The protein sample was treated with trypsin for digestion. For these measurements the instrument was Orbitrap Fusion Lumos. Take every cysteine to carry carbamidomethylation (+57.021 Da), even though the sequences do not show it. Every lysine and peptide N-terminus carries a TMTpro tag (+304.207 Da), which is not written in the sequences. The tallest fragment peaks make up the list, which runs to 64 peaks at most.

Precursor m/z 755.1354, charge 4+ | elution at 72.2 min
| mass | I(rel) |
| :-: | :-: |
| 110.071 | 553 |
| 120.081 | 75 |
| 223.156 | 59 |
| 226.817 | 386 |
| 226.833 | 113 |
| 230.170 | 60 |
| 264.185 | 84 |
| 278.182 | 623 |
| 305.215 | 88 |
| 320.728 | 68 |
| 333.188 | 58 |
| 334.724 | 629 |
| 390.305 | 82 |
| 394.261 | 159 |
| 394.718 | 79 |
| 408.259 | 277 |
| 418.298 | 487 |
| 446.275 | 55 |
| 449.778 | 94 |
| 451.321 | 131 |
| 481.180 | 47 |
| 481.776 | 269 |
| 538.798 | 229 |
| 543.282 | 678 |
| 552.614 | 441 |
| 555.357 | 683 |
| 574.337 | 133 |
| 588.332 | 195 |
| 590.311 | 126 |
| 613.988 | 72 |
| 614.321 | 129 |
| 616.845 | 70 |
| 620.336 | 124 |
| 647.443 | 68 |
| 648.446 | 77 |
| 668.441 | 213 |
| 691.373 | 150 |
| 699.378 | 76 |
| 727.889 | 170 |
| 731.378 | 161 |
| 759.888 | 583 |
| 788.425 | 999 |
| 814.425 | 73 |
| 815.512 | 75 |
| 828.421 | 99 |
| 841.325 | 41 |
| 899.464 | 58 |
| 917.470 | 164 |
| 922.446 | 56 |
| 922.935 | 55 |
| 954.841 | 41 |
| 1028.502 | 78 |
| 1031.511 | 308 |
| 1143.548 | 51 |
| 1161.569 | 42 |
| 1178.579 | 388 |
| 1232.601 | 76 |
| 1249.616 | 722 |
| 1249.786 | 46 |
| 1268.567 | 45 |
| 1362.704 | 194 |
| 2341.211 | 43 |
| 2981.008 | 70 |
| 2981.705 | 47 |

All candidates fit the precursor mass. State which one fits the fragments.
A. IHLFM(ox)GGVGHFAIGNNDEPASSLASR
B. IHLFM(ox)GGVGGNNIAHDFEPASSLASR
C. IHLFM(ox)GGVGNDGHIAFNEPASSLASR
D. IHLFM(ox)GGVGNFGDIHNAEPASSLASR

C fits best.

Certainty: almost certain
Peak identities:
110.07	imm H
120.08	imm F
278.18	b2²⁺
305.22	intact tag
333.19	y3
334.72	b3²⁺
390.31	a1
394.72	y8²⁺
408.26	b4²⁺
418.30	b1
446.28	y4
481.78	b5²⁺
538.80	b7²⁺
552.61	b13³⁺
555.36	b2
588.33	b8²⁺
590.31	b14³⁺
613.99	b15³⁺
614.32	b15³⁺ 13C
616.85	b9²⁺
620.34	y6
668.44	b3
691.37	y7
731.38	b11²⁺
759.89	b12²⁺
788.43	y8
815.51	b4
828.42	b13²⁺
899.46	y9-H2O
917.47	y9
1028.50	y21²⁺
1031.51	y10
1178.58	y11
1232.60	y12-NH3
1249.62	y12
1362.70	y13